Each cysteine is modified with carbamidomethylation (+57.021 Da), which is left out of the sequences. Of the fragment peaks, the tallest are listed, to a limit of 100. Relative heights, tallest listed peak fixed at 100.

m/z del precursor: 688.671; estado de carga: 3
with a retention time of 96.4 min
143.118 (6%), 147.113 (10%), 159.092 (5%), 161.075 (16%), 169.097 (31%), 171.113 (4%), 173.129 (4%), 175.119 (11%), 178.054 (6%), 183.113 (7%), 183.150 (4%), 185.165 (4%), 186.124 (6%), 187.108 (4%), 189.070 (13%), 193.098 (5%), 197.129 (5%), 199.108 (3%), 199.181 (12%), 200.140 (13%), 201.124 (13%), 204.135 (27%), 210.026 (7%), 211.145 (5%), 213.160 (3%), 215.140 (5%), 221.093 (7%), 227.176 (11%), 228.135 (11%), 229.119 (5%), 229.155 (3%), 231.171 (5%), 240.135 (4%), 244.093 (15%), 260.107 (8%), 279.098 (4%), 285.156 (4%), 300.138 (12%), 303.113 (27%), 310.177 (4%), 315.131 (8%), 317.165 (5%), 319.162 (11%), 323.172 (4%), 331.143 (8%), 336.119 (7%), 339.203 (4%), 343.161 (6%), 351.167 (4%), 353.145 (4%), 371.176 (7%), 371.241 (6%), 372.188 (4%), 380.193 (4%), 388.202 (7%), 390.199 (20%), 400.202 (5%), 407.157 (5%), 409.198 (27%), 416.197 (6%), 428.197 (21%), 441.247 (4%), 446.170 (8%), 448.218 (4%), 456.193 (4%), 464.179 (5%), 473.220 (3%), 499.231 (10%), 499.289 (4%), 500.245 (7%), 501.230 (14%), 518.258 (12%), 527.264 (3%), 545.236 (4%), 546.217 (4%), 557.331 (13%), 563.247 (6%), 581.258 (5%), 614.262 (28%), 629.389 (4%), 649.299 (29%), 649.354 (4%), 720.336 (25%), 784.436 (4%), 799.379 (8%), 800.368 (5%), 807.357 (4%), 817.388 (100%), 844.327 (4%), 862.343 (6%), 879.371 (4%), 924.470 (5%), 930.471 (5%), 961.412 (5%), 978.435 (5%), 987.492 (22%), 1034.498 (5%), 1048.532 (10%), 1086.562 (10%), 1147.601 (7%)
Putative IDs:
1. GMNLGYDQVVGLPAMQADGK, probability 0.99
Calculated monoisotopic mass: 2062.9816 Da | Explained intensity: 74% | Backbone bonds with an ion: 16 of 19 | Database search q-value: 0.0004 | Measured neutral mass: 2062.991 Da
Explained peaks: 147.113 (y1 +K) | 204.135 (y2 +G) | 319.162 (y3 +D) | 390.199 (y4 +A) | 518.258 (y5 +Q) | 649.299 (y6 +M) | 720.336 (y7 +A) | 817.388 (y8 +P) | 409.198 (y8 2+) | 930.471 (y9 +L) | 987.492 (y10 +G) | 1086.562 (y11 +V) | 189.070 (b2 +GM) | 303.113 (b3 +N) | 416.197 (b4 +L) | 473.220 (b5 +G) | 879.371 (b8 +YDQ) | 978.435 (b9 +V) | 186.124 (y2-H2O) | 187.108 (y2-NH3) | 372.188 (y4-H2O) | 500.245 (y5-H2O) | 501.230 (y5-NH3) | 799.379 (y8-H2O) | 800.368 (y8-NH3) | 456.193 (b5-NH3) | 862.343 (b8-NH3) | 961.412 (b9-NH3) | 161.075 (a2) | 388.202 (a4) | 143.118 (internal LG-CO) | 169.097 (internal PA) | 171.113 (internal LG) | 183.150 (internal LP-CO) | 193.098 (internal GY-CO) | 200.140 (internal NL-CO) | 211.145 (internal LP) | 221.093 (internal GY) | 228.135 (internal NL) | 244.093 (internal DQ) | 260.107 (internal MQ) | 279.098 (internal YD) | 285.156 (internal NLG) | 300.138 (internal PAM) | 315.131 (internal QAD) | 331.143 (internal AMQ) | 336.119 (internal GYD) | 339.203 (internal GLPA) | 343.161 (internal DQV) | 407.157 (internal YDQ) | 428.197 (internal PAMQ) | 446.170 (internal MQAD) | 448.218 (internal NLGY) | 464.179 (internal GYDQ) | 499.231 (internal PAMQA) | 614.262 (internal PAMQAD)

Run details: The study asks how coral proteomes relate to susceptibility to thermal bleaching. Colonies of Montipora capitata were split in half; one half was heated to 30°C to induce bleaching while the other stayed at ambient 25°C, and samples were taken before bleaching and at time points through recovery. Sample details: organism: Montipora capitata; material: coral tissue and skeletal matrix. Proteolytic enzyme: trypsin. The spectra come from Q Exactive, and fragmentation was by HCD.